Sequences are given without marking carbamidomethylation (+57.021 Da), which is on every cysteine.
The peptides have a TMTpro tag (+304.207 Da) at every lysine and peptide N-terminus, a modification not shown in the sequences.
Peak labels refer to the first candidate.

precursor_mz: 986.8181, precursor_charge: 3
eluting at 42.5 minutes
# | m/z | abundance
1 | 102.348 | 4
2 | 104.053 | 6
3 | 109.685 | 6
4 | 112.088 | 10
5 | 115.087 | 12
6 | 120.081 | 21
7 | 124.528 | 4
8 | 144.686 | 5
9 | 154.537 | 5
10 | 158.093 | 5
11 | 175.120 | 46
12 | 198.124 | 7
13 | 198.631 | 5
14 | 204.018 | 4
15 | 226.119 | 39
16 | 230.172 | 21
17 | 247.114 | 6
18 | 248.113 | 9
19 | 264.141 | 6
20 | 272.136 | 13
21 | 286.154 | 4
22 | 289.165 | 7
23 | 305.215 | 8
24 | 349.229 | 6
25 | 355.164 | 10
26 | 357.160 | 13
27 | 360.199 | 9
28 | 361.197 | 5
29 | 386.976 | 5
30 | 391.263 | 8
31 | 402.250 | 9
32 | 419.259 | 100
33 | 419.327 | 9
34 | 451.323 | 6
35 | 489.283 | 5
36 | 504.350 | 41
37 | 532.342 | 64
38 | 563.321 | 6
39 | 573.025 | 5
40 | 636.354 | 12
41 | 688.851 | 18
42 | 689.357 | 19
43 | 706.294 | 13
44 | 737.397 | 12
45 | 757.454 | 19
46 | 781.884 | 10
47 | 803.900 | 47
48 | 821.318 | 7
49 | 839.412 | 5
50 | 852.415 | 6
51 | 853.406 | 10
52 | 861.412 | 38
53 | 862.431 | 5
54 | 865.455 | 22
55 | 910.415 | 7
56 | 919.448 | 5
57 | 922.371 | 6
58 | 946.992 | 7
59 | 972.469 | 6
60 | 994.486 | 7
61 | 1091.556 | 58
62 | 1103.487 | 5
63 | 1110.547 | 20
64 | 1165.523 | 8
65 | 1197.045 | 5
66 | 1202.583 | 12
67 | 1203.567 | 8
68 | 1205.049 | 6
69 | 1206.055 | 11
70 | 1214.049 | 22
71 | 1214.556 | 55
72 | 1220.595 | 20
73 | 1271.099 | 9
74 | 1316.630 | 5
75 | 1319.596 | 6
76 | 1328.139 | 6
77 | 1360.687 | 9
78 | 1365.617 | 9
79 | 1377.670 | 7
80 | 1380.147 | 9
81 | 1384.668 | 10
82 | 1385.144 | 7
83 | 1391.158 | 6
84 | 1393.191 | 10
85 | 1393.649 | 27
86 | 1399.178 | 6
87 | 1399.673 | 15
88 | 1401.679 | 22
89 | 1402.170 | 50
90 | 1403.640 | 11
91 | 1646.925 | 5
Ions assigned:
175.120 → y(1) +R
289.165 → y(2) +N
402.250 → y(3) +L
489.283 → y(4) +S
636.354 → y(5) +F
737.397 → y(6) +T
865.455 → y(7) +Q
994.486 → y(8) +E
1091.556 → y(9) +P
1220.595 → y(10) +E
688.851 → y(11)^2 +R
803.900 → y(13)^2 +TE
861.412 → y(14)^2 +D
1165.523 → y(19)^2
1214.049 → y(20)^2 +P
419.259 → b(1) +N
532.342 → b(2) +I
757.454 → b(4) +PQ
158.093 → y(1)-NH3
272.136 → y(2)-NH3
360.199 → y(6)-H2O^2
1202.583 → y(10)-H2O
1203.567 → y(10)-NH3
852.415 → y(14)-H2O^2
910.415 → y(15)-NH3^2
1205.049 → y(20)-H2O^2
391.263 → a(1)
504.350 → a(2)
198.124 → int. PQ-CO
226.119 → int. PQ
286.154 → int. ER
355.164 → int. PEQ
357.160 → int. PQM
706.294 → int. PQMSFD
104.053 → immonium M
112.088 → immonium R-NH3
120.081 → immonium F
305.215 → cleaved tag
689.357 → y(11)^2 isotope
1214.556 → y(20)^2 isotope
Suggested sequence: NIPQMSFDDTEREPEQTFSLNR, 99%
Elemental formula: C120[13C]7H197N33[15N]2O44S; Calculated mass: 2957.4150 Da; Error: +5.9 ppm; Intensity explained: 65%; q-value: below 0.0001; Protein match: PITH domain-containing protein 1 (Pithd1, Q8BWR2); Organism: Mus musculus

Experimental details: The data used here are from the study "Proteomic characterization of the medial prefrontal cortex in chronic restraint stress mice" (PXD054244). The origin of the sample is Mus musculus. Recorded for this sample: material: medial prefrontal cortex. The proteins underwent trypsin digestion. The peptides were measured on Orbitrap Fusion Lumos.